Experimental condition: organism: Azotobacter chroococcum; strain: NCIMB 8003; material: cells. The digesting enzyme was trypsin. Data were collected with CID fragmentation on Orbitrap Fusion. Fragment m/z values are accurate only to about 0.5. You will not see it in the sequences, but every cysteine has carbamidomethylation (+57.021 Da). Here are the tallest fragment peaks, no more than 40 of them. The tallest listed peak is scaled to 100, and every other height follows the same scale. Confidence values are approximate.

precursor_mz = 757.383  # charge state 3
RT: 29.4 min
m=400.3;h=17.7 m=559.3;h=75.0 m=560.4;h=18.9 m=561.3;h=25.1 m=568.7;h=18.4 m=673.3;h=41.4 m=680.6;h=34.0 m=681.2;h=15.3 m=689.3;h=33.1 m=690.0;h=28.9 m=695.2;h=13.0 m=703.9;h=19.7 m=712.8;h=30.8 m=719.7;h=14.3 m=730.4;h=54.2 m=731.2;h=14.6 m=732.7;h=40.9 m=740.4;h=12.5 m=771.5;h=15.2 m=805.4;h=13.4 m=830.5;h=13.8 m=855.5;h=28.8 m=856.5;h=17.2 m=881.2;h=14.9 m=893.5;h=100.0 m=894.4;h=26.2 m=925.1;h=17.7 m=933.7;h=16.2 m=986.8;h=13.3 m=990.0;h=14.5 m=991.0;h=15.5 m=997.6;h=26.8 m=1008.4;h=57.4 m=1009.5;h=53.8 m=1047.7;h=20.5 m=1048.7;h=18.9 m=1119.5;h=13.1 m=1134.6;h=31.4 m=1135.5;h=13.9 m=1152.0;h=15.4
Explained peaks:
* 893.5 = y9
* 559.3 = y6
* 1008.4 = y10
* 730.4 = y8
* 673.3 = y7
* 680.6 = b12-18^2
* 689.3 = b12^2
* 1134.6 = b10
* 855.5 = y17^2
* 997.6 = y19^2
* 894.4 = y9 M+1
* 561.3 = b4
* 1047.7 = b9
* 560.4 = y6 M+1
* 568.7 = y11^2
* 933.7 = y18^2
* 731.2 = y8 M+1
* 719.7 = y20^3
* 1135.5 = b10 M+1
* 805.4 = b6
* 1119.5 = y11-17
Proposed peptides:
1. IYQRPFGGQSKDYGNGGQAAR (0.99)
Explained intensity: 63%; Backbone bonds with an ion: 12 of 20; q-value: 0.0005; Precursor neutral mass: 2269.127 Da